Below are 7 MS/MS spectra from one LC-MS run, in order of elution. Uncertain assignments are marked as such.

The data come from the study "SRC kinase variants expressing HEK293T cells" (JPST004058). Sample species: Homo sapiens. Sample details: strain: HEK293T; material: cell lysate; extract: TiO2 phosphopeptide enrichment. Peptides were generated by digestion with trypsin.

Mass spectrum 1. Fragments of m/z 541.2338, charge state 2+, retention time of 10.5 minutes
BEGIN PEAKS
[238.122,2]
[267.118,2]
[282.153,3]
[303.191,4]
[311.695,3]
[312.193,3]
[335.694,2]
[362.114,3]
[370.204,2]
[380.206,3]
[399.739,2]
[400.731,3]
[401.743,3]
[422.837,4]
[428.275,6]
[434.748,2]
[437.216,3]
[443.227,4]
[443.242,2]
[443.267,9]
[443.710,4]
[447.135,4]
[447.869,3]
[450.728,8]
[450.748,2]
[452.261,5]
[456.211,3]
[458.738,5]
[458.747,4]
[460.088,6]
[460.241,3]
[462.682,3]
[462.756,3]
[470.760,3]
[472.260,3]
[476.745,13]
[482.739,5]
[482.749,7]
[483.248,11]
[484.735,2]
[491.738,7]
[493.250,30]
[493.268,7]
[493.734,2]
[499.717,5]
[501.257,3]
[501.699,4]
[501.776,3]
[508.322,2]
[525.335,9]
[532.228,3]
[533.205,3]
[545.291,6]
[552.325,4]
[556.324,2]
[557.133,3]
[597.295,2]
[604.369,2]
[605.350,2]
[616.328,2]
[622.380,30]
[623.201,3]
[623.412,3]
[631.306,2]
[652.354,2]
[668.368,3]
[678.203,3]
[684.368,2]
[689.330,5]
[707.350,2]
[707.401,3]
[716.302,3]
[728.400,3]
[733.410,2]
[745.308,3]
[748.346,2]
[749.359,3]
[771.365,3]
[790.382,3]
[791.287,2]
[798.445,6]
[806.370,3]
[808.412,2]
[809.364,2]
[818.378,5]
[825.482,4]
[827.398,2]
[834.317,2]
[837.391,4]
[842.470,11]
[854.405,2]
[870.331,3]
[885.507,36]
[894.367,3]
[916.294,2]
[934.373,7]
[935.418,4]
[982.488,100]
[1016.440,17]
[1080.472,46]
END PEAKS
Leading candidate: T[Phospho]PT[Phospho]PPPRR, probability 0.90
Backbone bonds with an ion: 4 of 7
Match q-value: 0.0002
Annotation:
y3 +PRR 428.275
y4 +P 525.335
y5 +P 622.380
y5²⁺ 311.695
y7²⁺ +PT[Phospho] 450.728
b3 +T[Phospho]PT[Phospho] 460.088
y5-NH3 605.350
y7-H3PO4²⁺ 401.743
b3-H3PO4 362.114
b7-H3PO4 809.364
precursor-H2O²⁺ 532.228

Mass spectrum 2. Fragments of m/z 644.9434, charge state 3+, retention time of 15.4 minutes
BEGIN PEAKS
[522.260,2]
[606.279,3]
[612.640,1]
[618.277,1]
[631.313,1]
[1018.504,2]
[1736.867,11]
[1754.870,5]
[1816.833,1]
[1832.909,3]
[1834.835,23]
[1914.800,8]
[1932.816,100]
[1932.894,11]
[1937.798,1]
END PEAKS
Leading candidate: no peptide assigned

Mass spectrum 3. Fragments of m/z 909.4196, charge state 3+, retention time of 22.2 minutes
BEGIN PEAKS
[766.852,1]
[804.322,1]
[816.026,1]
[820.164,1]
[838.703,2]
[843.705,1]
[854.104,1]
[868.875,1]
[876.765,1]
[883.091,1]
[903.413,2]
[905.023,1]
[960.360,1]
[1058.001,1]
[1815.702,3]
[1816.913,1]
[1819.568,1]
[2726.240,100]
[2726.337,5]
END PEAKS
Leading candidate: VVTTNY[Phospho]KPVANHQYNIEY[Phospho]ERK, probability 0.25; or VVTTNYKPVANHQY[Phospho]NIEY[Phospho]ERK, probability 0.20
Annotation, assuming the first:
y5 804.322
b13²⁺ 766.852
precursor-H3PO4³⁺ 876.765
precursor-H2O³⁺ 903.413
precursor 2726.240

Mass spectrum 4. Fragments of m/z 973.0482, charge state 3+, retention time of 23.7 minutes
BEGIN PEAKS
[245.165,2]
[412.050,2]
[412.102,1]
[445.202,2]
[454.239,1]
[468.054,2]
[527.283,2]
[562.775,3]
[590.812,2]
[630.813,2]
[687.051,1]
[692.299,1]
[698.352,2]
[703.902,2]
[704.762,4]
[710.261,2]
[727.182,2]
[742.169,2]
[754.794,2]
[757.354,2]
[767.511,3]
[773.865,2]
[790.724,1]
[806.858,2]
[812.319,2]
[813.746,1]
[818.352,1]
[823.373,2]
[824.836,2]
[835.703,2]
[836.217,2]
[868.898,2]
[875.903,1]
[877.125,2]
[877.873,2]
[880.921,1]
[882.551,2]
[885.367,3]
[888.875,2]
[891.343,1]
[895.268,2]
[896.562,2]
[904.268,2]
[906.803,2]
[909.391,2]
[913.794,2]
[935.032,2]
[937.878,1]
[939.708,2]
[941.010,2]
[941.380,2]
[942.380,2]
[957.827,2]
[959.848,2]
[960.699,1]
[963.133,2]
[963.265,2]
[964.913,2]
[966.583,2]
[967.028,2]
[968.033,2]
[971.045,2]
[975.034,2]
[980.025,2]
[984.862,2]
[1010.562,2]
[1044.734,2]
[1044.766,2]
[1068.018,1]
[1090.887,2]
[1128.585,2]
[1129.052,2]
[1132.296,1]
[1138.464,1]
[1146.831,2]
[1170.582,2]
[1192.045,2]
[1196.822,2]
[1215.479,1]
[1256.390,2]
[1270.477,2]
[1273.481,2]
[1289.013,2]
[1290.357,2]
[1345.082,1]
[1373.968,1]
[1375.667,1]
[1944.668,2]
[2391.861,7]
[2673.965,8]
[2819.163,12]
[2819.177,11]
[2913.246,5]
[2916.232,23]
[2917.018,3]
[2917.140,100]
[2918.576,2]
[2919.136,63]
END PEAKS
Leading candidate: DKEDS[Phospho]DELEEGRGGVS[Phospho]EGEPDPADPK, probability 0.60
Annotation:
y5 527.283
y17²⁺ 888.875
y22²⁺ 1215.479
b24 2673.965
precursor-H2O³⁺ 967.028
precursor 2917.140

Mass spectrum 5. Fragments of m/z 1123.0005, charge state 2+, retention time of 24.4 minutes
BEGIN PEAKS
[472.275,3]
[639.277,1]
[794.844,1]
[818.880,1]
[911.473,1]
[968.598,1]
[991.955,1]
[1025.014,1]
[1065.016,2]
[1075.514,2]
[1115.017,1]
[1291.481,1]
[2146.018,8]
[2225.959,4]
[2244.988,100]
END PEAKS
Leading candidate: GSS[Phospho]PSIRPIQGSQGSSS[Phospho]PVEK, probability 0.35; or GS[Phospho]SPSIRPIQGSQGSSS[Phospho]PVEK, probability 0.10; or GSSPS[Phospho]IRPIQGSQGSSS[Phospho]PVEK, probability 0.05
Annotation, assuming the first:
y4 472.275
y5 +S[Phospho] 639.277
y15²⁺ 818.880
b16-H2O²⁺ 794.844
precursor 2244.988

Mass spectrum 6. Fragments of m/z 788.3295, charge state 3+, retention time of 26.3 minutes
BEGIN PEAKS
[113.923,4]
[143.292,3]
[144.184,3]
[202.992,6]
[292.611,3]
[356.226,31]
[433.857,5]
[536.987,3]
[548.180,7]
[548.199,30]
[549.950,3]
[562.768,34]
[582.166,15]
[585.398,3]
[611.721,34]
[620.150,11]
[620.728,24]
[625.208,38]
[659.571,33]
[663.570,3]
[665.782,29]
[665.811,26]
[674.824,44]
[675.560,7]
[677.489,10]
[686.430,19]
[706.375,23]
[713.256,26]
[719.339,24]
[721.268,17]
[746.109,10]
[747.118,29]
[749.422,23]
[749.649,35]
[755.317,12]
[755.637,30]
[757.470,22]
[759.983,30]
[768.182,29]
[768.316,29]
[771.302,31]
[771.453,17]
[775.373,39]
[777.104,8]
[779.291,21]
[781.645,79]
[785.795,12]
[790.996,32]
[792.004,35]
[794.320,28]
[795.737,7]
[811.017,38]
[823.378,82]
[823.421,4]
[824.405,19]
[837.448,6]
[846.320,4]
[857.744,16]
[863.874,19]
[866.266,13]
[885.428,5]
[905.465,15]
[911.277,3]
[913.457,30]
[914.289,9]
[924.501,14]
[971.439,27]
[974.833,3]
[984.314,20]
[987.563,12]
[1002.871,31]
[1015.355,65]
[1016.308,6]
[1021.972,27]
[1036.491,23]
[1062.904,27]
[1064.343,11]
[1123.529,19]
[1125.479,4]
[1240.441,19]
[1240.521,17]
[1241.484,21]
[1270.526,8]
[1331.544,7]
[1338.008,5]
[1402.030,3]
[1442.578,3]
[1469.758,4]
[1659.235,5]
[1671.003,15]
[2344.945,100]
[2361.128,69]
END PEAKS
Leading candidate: MSEHY[Phospho]WTPQSNVSNETSTGK, probability 0.90
Backbone bonds with an ion: 6 of 19
Annotation:
y8 823.378
y10 +NV 1036.491
y11 +S 1123.529
y13²⁺ +PQ 674.824
b6 914.289
b9 +TPQ 1240.441
b9²⁺ 620.728
b11²⁺ +SN 721.268
y13-H2O²⁺ 665.811
b9-H2O²⁺ 611.721

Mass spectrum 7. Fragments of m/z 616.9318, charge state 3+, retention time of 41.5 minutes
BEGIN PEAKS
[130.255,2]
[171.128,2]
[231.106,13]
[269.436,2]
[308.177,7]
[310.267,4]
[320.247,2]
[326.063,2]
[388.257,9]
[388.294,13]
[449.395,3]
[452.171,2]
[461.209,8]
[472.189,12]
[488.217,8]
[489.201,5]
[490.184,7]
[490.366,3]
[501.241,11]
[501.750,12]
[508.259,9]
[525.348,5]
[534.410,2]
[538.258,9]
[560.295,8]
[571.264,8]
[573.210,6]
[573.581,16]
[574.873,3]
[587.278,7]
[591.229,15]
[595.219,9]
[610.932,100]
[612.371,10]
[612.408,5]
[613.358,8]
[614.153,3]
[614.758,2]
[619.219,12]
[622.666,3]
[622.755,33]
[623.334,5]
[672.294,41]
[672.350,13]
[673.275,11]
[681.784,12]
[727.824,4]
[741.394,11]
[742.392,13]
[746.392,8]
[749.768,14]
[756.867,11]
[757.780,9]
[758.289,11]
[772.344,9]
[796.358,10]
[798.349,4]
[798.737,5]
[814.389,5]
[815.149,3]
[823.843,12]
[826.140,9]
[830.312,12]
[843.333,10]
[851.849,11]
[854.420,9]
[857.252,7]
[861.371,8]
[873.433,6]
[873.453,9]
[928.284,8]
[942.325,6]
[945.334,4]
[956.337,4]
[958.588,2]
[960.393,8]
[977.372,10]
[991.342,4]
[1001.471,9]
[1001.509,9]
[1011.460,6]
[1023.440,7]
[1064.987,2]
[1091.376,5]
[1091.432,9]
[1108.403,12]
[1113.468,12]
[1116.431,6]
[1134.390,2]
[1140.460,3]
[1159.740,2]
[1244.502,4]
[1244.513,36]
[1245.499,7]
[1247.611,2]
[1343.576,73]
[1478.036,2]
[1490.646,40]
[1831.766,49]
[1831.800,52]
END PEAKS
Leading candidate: QETFVY[Phospho]EMESHAIGK, probability 0.99
Backbone bonds with an ion: 9 of 14
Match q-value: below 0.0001
Annotation:
y4 388.257
y7 +ESH 741.394
y9 +EM 1001.471
y9²⁺ 501.241
y10 +Y[Phospho] 1244.502
y10²⁺ 622.755
y11 +V 1343.576
y11²⁺ 672.294
y12 +F 1490.646
y13²⁺ +T 796.358
b7 977.372
b8 +M 1108.403
b14²⁺ 851.849
y8-H2O 854.420
b4-H2O 488.217
b4-NH3 489.201
b5-H2O 587.278
b6-H2O 830.312
b8-NH3 1091.376
b12-H2O²⁺ 757.780
b12-NH3²⁺ 758.289
b14-NH3²⁺ 843.333
precursor-H2O³⁺ 610.932
int(TFVY[Phospho]) 591.229
int(FVY[Phospho]E) 619.219